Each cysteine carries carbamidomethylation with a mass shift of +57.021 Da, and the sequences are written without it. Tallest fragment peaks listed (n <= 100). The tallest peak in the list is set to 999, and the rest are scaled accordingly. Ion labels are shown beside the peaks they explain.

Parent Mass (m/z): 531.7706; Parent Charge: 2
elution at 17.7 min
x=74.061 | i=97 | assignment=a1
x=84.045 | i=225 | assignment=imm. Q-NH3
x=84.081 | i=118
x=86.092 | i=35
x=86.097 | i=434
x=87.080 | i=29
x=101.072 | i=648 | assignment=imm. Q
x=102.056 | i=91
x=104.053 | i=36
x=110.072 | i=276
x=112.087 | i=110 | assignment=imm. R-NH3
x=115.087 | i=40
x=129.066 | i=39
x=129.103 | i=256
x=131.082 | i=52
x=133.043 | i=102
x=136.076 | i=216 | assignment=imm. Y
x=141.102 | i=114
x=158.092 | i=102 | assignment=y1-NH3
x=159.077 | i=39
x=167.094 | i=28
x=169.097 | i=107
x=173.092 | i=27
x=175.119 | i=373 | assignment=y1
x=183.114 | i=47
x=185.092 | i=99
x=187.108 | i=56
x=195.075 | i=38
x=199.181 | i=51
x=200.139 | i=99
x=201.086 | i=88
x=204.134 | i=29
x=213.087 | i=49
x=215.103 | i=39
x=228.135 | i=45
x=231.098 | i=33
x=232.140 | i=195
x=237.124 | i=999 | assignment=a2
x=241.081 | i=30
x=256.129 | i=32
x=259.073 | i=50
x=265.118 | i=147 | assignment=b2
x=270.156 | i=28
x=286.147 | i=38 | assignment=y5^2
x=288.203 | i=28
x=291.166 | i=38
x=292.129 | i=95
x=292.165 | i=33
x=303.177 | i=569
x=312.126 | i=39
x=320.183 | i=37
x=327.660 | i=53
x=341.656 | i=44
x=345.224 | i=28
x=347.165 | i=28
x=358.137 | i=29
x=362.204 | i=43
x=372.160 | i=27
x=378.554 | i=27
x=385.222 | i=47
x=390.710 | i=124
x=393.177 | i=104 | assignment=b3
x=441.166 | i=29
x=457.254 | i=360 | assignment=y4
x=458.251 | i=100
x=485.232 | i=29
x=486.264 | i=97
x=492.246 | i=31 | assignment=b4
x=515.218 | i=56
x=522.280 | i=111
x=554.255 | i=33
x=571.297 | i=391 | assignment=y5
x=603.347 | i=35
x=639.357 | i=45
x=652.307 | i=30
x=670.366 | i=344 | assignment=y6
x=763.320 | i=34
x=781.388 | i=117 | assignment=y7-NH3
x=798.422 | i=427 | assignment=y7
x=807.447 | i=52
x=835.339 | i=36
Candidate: TYQVNPANR
Confidence: 99%
Elemental formula: C45H71N15O15 | Theoretical neutral mass: 1061.5254 Da | Mass error: +1.2 ppm | Backbone bonds with an ion: 5 of 8 | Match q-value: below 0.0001 | Protein: Delta-aminolevulinic acid dehydratase (Pden_3809, A1B8N1) | Residues: 203-211 | Organism: Paracoccus denitrificans | Precursor neutral mass: 1061.527 Da | Residues the ladder does not order: T1-Y2, P6-N8

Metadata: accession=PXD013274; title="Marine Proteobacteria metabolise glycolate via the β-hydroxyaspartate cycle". Derived from Paracoccus denitrificans PD1222. The sample: strain: PD1222; material: cells; time: mid-exponential phase; extract: SDS lysate, tryptic peptides (SP3). The peptides come from proteins digested with trypsin. The instrument in this experiment was Q Exactive.